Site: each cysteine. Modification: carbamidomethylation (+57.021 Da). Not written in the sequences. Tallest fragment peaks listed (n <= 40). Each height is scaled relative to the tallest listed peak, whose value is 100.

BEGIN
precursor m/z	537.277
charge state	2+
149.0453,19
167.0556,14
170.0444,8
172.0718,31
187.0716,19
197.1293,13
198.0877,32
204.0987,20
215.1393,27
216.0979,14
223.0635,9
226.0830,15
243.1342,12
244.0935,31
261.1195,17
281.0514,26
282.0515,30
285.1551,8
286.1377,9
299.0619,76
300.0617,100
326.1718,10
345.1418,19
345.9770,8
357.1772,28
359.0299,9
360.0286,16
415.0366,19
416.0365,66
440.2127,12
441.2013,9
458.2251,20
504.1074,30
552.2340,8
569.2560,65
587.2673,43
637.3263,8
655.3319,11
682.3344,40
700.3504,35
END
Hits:
1. ELTNELLGNA 99%
Molecular formula: C45H76N12O18; Matched intensity: 42%; Bond coverage: 6 of 9; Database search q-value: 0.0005; Species: Trichoplusia ni; Observed mass: 1072.539 Da
Explained peaks: 569.2560 = b5-H2O; 587.2673 = b5; 682.3344 = b6-H2O; 700.3504 = b6; 244.0935 = y3-NH3; 357.1772 = y4-NH3; 215.1393 = a2; 458.2251 = b4; 204.0987 = y2; 345.1418 = int TNE; 187.0716 = y2-NH3; 261.1195 = y3; 243.1342 = b2; 440.2127 = b4-H2O; 326.1718 = b3-H2O; 441.2013 = b4-NH3; 285.1551 = int LGN

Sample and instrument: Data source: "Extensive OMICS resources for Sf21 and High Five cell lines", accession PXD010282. The study covers Spodoptera frugiperda and Trichoplusia ni. Recorded for this sample: strain: High Five; material: cells; extract: tryptic peptides, high pH reversed-phase prefractionated; method: MaxQuant Andromeda peak list, HCD FTMS. The proteins were cleaved with trypsin. Fragments with a clear isotope pattern were recalculated as singly charged ions.